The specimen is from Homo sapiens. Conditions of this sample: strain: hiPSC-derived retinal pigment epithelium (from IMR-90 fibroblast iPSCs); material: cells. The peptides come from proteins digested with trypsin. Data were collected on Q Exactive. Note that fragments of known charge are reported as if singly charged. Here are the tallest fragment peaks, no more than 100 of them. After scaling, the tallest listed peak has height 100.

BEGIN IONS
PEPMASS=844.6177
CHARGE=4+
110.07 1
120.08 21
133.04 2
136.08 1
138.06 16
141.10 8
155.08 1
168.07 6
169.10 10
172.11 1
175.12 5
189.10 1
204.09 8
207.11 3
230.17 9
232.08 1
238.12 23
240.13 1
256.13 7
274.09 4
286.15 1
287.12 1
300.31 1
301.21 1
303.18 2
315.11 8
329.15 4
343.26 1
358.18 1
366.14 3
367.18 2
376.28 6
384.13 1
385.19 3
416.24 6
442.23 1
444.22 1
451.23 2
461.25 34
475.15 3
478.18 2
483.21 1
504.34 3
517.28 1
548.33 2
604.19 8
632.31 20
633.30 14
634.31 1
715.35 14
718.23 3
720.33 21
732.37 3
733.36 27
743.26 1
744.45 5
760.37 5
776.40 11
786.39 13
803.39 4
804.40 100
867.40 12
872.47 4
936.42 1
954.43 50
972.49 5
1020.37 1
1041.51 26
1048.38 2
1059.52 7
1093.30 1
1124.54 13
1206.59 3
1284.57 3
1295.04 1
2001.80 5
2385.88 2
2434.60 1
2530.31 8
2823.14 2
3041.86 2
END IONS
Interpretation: [+229.1629]-ADTDTAPASFPAPGC[+57.0215]C[+57.0215]ENC[+57.0215]GISFSGDGTQR
Confidence: 99%
Mods: a TMT 6/10/11-plex tag on the N-terminus, carbamidomethylation on C15, carbamidomethylation on C16 and carbamidomethylation on C19; Elemental formula: C135[13C]4H212N39[15N]O52S3; Mass error: -0.7 ppm; Matched intensity: 80%; Backbone bonds with an ion: 19 of 29; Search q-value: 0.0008; From protein: Methyl-CpG-binding domain protein 1 (MBD1, Q9UIS9); Species: Homo sapiens; Precursor neutral mass: 3374.442 Da; Residues whose order the peaks leave open: P7-A8, P11-A12, P13-N18, G20-I21, G25-D26, G27-T28
Ion assignments: 175.12 y1, 303.18 y2, 461.25 y4, 633.30 y6, 720.33 y7, 867.40 y8, 954.43 y9, 1124.54 y11, 1284.57 y12, 2001.80 y18, 301.21 b1, 416.24 b2, 517.28 b3, 632.31 b4, 733.36 b5, 804.40 b6, 972.49 b8, 1059.52 b9, 1206.59 b10, 286.15 y2-17, 444.22 y4-17, 936.42 y9-18, 715.35 b5-18, 786.39 b6-18, 1041.51 b9-18, 776.40 a6, 141.10 internal AP-28, 155.08 internal PG, 169.10 internal AP, 238.12 internal PAS-18, 240.13 internal APA, 256.13 internal PAS, 315.11 internal PGC[+57.0215], 483.21 internal PAPGC[+57.0215], 604.19 internal PGC[+57.0215]C[+57.0215]E, 718.23 internal PGC[+57.0215]C[+57.0215]EN, 120.08 F immonium, 133.04 C(cam) immonium, 230.17 cleaved tag